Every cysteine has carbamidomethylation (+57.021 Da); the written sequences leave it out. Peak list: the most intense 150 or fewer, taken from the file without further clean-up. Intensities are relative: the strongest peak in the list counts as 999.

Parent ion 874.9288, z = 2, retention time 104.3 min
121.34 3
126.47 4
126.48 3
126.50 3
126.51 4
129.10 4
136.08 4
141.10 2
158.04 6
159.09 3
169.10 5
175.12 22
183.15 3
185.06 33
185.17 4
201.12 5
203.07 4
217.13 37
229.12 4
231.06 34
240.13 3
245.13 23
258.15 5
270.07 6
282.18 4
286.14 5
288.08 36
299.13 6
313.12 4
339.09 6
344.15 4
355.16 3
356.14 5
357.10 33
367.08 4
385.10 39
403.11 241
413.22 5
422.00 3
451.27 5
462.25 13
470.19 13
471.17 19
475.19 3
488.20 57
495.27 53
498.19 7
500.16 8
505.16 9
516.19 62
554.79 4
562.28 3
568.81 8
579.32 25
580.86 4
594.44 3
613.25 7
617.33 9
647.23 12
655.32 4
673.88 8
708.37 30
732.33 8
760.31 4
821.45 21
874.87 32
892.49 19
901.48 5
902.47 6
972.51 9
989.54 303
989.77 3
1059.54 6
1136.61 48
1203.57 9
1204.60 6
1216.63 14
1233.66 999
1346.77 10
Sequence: N[Deamidated]DGDIPFPAIEQYLR (0.98)
PTMs: deamidation on N1 | Precursor mass error: +0.8 ppm | Explained intensity: 87% | Bonds covered: 12 of 14 | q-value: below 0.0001 | Protein match: Synaptobrevin homolog YKT6 (SMACR_01930, A0A8S8ZGL1) | Protein's organism: Sordaria macrospora | Observed mass: 1747.843 Da
Identified fragments: imm(Y) = 136.08 | internal PA-28 = 141.10 | internal PA = 169.10 | y1 = 175.12 | internal DI-28 = 201.12 | a2 = 203.07 | internal PF-28 = 217.13 | internal DI = 229.12 | b2 = 231.06 | internal PF = 245.13 | b3-18 = 270.07 | internal PAI = 282.18 | internal GDI = 286.14 | b3 = 288.08 | b4-18 = 385.10 | b4 = 403.11 | internal PFPA = 413.22 | y3 = 451.27 | a5 = 488.20 | y8(2+) = 495.27 | b5-18 = 498.19 | b5 = 516.19 | y9(2+) = 568.81 | y4 = 579.32 | b6 = 613.25 | y10(2+) = 617.33 | y11(2+) = 673.88 | y5 = 708.37 | b7 = 760.31 | y6 = 821.45 | y7 = 892.49 | y8-17 = 972.51 | y8 = 989.54 | y9 = 1136.61 | y10-17 = 1216.63 | y10 = 1233.66

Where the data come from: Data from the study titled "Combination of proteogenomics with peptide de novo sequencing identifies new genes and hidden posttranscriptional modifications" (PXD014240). The sample derives from Sordaria macrospora. Conditions of this sample: strain: R19027 (wild type); genotype: wild type; genome: PRJNA391581; material: mycelium; time: 7 days; medium: BMM liquid medium; method: trypsin digestion, pH 8. Digestion enzyme: trypsin.